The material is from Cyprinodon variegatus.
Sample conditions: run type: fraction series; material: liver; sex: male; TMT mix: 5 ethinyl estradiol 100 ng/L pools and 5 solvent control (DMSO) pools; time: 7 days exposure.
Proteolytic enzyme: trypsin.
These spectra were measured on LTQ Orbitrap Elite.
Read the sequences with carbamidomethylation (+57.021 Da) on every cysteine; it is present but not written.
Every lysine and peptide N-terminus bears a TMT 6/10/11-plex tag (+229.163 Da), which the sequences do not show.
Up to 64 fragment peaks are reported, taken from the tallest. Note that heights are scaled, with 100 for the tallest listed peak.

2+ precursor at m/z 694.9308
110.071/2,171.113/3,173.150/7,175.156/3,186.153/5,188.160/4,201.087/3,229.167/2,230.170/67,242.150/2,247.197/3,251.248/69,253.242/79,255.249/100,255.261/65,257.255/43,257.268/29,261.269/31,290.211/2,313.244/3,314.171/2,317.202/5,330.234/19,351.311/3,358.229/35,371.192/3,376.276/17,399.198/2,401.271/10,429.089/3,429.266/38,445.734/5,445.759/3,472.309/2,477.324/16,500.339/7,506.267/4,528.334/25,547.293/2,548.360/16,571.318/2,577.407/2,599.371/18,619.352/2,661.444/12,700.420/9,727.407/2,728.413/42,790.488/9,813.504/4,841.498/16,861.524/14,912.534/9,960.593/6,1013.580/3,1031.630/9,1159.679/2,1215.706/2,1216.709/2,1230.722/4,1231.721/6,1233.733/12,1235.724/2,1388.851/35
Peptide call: QAVAEIATK 99%
Mods: only the fixed ones
Calculated monoisotopic mass: 1387.8441 Da
Intensity explained: 46%
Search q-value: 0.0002
Organism: Cyprinodon variegatus
Stretches of unproven order: none
Fragment annotation:
376.276: y1 +K
477.324: y2 +T
548.360: y3 +A
661.444: y4 +I
790.488: y5 +E
861.524: y6 +A
960.593: y7 +V
1031.630: y8 +A
358.229: b1 +Q
429.266: b2 +A
528.334: b3 +V
599.371: b4 +A
728.413: b5 +E
841.498: b6 +I
912.534: b7 +A
1013.580: b8 +T
330.234: a1
401.271: a2
500.339: a3
700.420: a5
813.504: a6
1388.851: precursor
242.150: internal AVA
314.171: internal AEI
371.192: internal AVAE
230.170: intact tag